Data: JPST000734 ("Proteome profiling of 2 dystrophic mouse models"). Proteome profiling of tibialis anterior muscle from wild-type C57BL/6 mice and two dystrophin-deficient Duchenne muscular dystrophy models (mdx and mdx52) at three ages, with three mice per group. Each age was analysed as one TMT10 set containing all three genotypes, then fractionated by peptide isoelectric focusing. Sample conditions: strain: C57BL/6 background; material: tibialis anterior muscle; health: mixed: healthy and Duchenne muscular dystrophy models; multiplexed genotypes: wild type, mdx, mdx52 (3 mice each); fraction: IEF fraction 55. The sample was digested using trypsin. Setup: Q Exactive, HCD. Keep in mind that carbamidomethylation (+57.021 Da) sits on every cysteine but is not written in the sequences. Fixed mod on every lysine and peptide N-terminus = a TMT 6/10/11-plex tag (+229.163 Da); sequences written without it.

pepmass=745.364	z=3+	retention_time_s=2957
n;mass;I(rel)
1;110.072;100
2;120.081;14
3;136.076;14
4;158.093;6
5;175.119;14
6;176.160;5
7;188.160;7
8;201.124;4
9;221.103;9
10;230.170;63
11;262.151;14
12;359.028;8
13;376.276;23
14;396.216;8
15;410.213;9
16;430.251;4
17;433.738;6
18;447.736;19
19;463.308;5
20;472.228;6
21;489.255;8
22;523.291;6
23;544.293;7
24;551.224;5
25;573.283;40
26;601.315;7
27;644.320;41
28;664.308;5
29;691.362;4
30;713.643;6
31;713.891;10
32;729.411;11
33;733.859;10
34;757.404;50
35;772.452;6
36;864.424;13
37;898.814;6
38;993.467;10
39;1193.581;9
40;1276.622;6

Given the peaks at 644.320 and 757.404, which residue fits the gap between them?
gap=113.084; residue=leucine or isoleucine (L/I); residue mass=113.084

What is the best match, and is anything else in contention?
NNDALHM(ox)SLESLICESR
Certainty: firm

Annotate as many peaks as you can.
| m/z | ion |
|---|---|
| 110.072 | Imm-H |
| 158.093 | y1-NH3 |
| 175.119 | y1 |
| 201.124 | SL internal |
| 230.170 | cleaved tag |
| 262.151 | y2 |
| 447.736 | b6++ |
| 551.224 | y4 |
| 573.283 | b3 |
| 644.320 | b4 |
| 664.308 | y5 |
| 729.411 | a5 |
| 757.404 | b5 |
| 864.424 | y7 |
| 993.467 | y8 |
| 1193.581 | y10 |
| 1276.622 | y11-CH4SO |